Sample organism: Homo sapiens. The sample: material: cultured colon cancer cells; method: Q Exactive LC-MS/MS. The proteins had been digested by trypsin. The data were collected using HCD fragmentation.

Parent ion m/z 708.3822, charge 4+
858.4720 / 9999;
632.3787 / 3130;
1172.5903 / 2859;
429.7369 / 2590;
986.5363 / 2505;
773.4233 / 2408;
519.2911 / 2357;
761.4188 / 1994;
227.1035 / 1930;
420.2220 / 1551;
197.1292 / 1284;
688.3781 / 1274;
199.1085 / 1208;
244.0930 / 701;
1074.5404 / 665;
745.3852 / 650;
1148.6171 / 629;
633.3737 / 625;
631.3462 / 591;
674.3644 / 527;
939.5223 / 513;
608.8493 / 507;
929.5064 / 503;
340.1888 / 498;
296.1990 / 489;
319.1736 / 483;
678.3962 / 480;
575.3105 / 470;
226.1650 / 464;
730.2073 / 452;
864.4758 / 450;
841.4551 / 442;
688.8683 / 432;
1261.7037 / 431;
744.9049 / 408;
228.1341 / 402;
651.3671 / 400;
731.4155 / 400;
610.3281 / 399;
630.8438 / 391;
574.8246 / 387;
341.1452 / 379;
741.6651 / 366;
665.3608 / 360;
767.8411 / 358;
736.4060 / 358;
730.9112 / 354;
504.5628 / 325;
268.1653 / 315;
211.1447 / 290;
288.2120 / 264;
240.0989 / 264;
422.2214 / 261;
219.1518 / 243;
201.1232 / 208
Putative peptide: GHKEIINAIDGIGGLGIGEGAPEIVTGSR
Conf.: secure
Alternative assignments: none
PTMs: none; Chemical formula: C122H204N36O41; Calculated mass: 2829.4985 Da; Precursor error: +0.4 ppm; Share of listed intensity explained: 76%; Bonds covered: 15 of 28; Protein: Dynein axonemal assembly factor 10 (DNAAF10, Q96MX6); Position in protein: 109-137; Taxon: Homo sapiens; Neutral mass: 2829.500 Da
Interpreted peaks: int(PE-28) (199.1085); int(VT) (201.1232); int(PE) (227.1035); int(IN) (228.1341); int(GEG) (244.0930); y3 (319.1736); int(PEI) (340.1888); y4 (420.2220); y8(2+) (429.7369); y5 (519.2911); b12(2+) (631.3462); y6 (632.3787); b6 (678.3962); b14(2+) (688.3781); b15-17(2+) (736.4060); b15(2+) (744.9049); y7 (761.4188); b16(2+) (773.4233); y8-17 (841.4551); y8 (858.4720); y9 (929.5064); y10 (986.5363); b10-17 (1074.5404); b11 (1148.6171); y12 (1172.5903); b12 (1261.7037)